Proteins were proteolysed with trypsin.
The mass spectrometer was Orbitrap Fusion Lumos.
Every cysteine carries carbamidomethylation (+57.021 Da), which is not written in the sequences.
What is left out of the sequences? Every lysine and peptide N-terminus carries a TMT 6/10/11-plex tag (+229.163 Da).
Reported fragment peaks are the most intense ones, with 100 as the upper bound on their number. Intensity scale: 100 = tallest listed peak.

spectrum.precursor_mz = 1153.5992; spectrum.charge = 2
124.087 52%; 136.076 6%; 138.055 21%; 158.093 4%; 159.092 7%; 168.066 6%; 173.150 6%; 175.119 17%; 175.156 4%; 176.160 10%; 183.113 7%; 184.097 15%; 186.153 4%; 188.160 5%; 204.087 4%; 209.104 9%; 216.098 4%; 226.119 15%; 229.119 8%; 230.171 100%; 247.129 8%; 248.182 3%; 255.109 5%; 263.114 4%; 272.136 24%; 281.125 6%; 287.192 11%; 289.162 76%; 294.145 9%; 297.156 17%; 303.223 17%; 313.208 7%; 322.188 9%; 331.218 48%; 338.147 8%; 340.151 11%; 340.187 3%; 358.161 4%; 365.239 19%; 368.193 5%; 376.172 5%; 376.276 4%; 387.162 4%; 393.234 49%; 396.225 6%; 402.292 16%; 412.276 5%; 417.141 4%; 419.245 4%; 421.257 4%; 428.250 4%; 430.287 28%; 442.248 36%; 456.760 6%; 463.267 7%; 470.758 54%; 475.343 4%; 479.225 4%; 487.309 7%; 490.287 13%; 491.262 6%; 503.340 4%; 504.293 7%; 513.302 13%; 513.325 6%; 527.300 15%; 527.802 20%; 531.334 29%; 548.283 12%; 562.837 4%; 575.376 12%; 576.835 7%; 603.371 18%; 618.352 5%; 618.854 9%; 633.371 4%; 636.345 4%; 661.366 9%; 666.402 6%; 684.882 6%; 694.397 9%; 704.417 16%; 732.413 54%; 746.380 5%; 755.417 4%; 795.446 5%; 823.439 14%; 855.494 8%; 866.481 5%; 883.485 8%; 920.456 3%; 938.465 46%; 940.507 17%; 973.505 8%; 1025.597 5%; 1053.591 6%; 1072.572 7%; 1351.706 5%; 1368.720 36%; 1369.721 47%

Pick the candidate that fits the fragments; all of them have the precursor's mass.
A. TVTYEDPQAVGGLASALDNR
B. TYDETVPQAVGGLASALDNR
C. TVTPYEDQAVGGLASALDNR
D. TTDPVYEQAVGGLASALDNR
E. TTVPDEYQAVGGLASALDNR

Candidate A, TVTYEDPQAVGGLASALDNR.

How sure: almost certain
Fragment matches:
136.076: immonium Y
158.093: y1-NH3
175.119: y1
230.171: tag ion
272.136: y2-NH3
289.162: y2
297.156: internal PQA
303.223: a1
331.218: b1
387.162: y3-NH3
396.225: internal PQAV
402.292: a2
412.276: b2-H2O
430.287: b2
503.340: a3
513.325: b3-H2O
531.334: b3
636.345: y13^2
666.402: a4
694.397: b4
746.380: y7
795.446: a5
823.439: b5
920.456: b6-H2O
938.465: b6
973.505: y10
1072.572: y11
1351.706: y14-NH3
1368.720: y14
1369.721: y14 isotope